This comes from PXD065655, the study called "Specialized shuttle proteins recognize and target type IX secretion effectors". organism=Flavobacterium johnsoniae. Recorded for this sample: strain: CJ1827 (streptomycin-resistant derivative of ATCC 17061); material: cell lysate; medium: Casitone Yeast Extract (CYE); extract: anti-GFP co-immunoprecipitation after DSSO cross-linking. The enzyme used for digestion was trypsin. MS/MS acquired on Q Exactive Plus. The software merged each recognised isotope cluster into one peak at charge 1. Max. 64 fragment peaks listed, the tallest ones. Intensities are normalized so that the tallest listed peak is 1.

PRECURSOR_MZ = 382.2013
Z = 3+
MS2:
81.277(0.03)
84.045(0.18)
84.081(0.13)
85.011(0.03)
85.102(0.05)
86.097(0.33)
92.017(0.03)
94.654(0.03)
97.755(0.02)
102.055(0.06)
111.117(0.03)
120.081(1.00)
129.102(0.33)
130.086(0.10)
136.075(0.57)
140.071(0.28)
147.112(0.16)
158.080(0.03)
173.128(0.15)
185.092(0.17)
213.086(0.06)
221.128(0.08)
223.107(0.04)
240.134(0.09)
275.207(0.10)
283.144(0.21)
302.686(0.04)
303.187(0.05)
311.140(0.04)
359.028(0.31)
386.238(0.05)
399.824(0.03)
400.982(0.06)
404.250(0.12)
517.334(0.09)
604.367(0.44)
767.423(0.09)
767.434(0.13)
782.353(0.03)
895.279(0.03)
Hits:
* ETFYSIEKK [99%]
Formula: C53H81N11O17
Mass error: +0.8 ppm
Share of listed intensity explained: 71%
Backbone bonds with an ion: 6 of 8
Residues whose order the peaks leave open: E1-F3
Fragment annotation: 84.045 = immonium E-H2O; 84.081 = immonium K-NH3; 86.097 = immonium L/I; 102.055 = a1; 120.081 = immonium F; 129.102 = y1-H2O; 130.086 = y1-NH3; 136.075 = immonium Y; 147.112 = y1; 213.086 = b2-H2O; 275.207 = y2; 283.144 = internal FY-CO; 302.686 = y5++; 311.140 = internal FY; 386.238 = y3-H2O; 404.250 = y3; 517.334 = y4; 604.367 = y5; 767.434 = y6